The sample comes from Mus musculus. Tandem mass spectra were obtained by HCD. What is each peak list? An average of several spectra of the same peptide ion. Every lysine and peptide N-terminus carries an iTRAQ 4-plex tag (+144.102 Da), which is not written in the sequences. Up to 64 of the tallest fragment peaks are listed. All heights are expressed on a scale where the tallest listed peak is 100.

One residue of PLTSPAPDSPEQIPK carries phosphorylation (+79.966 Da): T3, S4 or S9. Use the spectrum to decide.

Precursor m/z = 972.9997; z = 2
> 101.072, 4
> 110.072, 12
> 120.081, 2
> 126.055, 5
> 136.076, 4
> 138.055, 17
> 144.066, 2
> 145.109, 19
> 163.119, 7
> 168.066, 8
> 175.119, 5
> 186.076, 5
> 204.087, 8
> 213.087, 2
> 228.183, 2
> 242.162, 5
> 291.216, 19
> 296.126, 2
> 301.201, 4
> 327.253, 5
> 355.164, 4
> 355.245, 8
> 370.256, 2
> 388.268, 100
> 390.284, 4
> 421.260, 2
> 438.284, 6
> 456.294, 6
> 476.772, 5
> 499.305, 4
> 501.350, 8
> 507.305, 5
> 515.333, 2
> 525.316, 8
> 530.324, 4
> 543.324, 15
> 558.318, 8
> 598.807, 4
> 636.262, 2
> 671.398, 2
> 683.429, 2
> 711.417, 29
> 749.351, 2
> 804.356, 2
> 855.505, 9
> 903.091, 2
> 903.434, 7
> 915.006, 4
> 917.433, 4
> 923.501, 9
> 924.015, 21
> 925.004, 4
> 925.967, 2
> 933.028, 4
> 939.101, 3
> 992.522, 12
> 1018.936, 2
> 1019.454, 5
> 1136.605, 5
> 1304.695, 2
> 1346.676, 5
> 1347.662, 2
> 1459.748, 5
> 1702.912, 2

Evidence: b4 at 543.324, b6 at 711.417 and b8 at 923.501. Fits S9. Does not fit S4. Localization to S9 is in line with b4 at 543.324, b6 at 711.417 and b8 at 923.501; localization to T3 is not. Result: site S9, PLTSPAPDS[+79.9663]PEQIPK.

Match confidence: almost certain, 99%
Assignments:
ion	m/z
y1 +K	291.216
y2 +P	388.268
y3 +I	501.350
y6 +PEQ	855.505
b1 +P	242.162
b2 +L	355.245
b3 +T	456.294
b4 +S	543.324
b6 +PA	711.417
b8 +PD	923.501
y2-H2O	370.256
y9-H3PO4	1136.605
y11-H3PO4	1304.695
b3-H2O	438.284
b4-H2O	525.316
b9-H3PO4	992.522
b12-H3PO4	1346.676
b13-H3PO4	1459.748
a2	327.253
a4	515.333
a6	683.429
parent-H3PO4(2+)	924.015
int PD	213.087
int PEQ	355.164
imm. Q	101.072
cleaved tag	145.109
b12-H3PO4 isotope	1347.662